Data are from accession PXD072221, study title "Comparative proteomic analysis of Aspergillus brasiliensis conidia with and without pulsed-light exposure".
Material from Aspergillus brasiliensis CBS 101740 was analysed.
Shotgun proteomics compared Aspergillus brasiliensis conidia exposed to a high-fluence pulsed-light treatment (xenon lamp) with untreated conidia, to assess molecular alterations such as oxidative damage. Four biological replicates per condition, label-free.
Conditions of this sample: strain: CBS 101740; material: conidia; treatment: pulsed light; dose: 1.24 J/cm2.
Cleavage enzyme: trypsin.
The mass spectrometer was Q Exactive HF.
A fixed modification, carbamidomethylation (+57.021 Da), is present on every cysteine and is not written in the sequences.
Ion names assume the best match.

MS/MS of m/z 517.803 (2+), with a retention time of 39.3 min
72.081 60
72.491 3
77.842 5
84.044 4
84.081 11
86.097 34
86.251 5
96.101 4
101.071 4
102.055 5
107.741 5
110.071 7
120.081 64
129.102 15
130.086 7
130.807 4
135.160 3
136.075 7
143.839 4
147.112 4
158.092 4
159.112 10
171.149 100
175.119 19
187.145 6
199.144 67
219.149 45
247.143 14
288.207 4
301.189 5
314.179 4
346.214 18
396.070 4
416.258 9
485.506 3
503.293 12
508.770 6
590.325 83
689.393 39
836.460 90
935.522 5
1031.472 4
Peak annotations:
mz,ion
175.119,y_1 +R
288.207,y_2 +I
416.258,y_4 +GA
503.293,y_5 +S
590.325,y_6 +S
689.393,y_7 +V
836.460,y_8 +F
935.522,y_9 +V
199.144,b_2 +VV
346.214,b_3 +F
158.092,y_1-NH3
171.149,a_2
219.149,int. VF-CO
247.143,int. VF
72.081,V immonium
86.097,L/I immonium
120.081,F immonium
Candidate: VVFVSSGAIR
Conf.: firm
Mods: none
Chemical formula: C47H79N13O13
Theoretical neutral mass: 1033.5920 Da
Intensity explained: 83%
Cleavages seen: 8 of 9
From protein: Uncharacterized protein (ASPBRDRAFT_32780, A0A1L9UBI7)
Species: Aspergillus brasiliensis
Residues the ladder does not order: G7-A8